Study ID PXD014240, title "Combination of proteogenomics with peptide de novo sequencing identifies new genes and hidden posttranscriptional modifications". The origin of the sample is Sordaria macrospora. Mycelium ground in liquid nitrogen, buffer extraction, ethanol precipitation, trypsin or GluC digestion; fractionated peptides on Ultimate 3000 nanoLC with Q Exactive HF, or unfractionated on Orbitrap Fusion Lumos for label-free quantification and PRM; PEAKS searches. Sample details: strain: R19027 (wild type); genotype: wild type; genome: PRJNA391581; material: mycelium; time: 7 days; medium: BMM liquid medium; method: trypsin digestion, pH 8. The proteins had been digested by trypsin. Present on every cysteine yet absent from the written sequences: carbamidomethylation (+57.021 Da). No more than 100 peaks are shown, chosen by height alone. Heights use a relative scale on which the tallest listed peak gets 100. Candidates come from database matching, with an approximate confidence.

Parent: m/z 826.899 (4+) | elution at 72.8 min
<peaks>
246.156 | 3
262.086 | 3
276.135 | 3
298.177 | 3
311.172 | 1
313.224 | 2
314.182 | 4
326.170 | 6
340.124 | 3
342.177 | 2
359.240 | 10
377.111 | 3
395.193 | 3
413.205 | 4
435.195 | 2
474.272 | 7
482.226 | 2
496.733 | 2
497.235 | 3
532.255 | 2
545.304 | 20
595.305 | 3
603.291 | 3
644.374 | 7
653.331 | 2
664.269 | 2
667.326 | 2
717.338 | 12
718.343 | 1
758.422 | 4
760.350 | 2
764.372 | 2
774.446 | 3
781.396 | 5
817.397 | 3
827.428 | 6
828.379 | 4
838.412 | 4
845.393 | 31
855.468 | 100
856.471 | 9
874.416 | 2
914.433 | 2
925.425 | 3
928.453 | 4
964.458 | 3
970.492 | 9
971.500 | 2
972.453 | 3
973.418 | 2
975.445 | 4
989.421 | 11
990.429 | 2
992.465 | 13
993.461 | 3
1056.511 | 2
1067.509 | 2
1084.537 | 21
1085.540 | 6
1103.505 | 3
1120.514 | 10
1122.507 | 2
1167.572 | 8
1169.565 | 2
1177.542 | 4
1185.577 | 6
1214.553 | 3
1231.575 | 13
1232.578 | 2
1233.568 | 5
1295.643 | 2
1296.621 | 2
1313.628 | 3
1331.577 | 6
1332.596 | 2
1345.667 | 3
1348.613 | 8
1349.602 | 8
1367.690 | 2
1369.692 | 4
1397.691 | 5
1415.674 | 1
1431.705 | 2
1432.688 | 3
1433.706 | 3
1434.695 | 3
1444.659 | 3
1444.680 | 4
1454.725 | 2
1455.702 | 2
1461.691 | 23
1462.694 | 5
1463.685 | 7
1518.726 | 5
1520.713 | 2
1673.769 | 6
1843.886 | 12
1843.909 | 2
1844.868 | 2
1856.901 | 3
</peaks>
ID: LRDM[Oxidation]ANQFQGGGGLPDISSLM[Oxidation]NDPNVADLAR - 99%
Matched intensity: 76%
Bond coverage: 22 of 30
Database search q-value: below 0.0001
Interpreted peaks: 246.16 y2, 359.24 y3, 474.27 y4, 545.30 y5, 644.37 y6, 758.42 y7, 855.47 y8, 970.49 y9, 1084.54 y10, 1231.58 y11, 1431.71 y13, 1518.73 y14, 1843.89 y17, 532.26 b4, 603.29 b5, 717.34 b6, 845.39 b7, 992.47 b8, 496.73 b8(2+), 1120.51 b9, 1177.54 b10, 1348.61 b13, 1461.69 b14, 1673.77 b16, 314.18 y6-NH3(2+), 1067.51 y10-NH3, 1167.57 y11-CH4SO, 1214.55 y11-NH3, 1367.69 y13-CH4SO, 1454.73 y14-CH4SO, 781.40 b7-CH4SO, 975.45 b8-NH3, 1103.51 b9-NH3, 1331.58 b13-NH3, 1397.69 b14-CH4SO, 1444.66 b14-NH3, 928.45 b18-H2O(2+), 972.45 b19-NH3(2+), 817.40 a7, 262.09 M[Oxidation]N internal, 276.14 QF internal, 311.17 PNV internal, 326.17 LPD internal, 377.11 M[Oxidation]ND internal, 413.21 PDIS internal, 497.24 PNVAD internal, 718.34 b6 iso1, 856.47 y8 iso1, 971.50 y9 iso1, 993.46 b8 iso1, 1085.54 y10 iso1, 1232.58 y11 iso1, 1462.69 b14 iso1, 1463.69 b14 iso2